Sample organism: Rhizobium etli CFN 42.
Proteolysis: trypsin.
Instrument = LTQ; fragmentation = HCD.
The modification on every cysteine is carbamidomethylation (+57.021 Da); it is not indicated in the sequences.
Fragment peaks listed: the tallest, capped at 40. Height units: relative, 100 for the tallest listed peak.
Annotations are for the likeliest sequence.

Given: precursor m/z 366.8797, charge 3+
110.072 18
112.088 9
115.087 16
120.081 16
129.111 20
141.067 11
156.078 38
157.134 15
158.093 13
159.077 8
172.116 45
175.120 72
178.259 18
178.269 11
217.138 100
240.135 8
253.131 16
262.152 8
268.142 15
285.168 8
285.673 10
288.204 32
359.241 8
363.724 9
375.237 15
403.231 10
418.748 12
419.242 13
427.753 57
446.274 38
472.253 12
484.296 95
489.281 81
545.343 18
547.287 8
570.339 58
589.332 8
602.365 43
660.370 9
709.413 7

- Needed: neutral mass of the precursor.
  Neutral mass: 1097.617 Da; formula: (m/z − 1.00728) × 3.

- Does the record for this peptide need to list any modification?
  Modifications to report: none.

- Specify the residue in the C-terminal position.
  The residue is arginine (R).

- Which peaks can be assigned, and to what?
  - R-NH3 immonium, 112.088
- y1-NH3+, 158.093
- y1+, 175.120
- a2+, 217.138
- y2-H2O+, 285.168
- y5++, 285.673
- y6++, 363.724
- y7-NH3++, 419.242
- y7++, 427.753
- y8++, 484.296
- y5+, 570.339
- y6-NH3+, 709.413

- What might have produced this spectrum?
  MLQRPAVQR
Posterior probability: 0.99

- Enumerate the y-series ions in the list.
  y1, y5, y6, y7 and y8.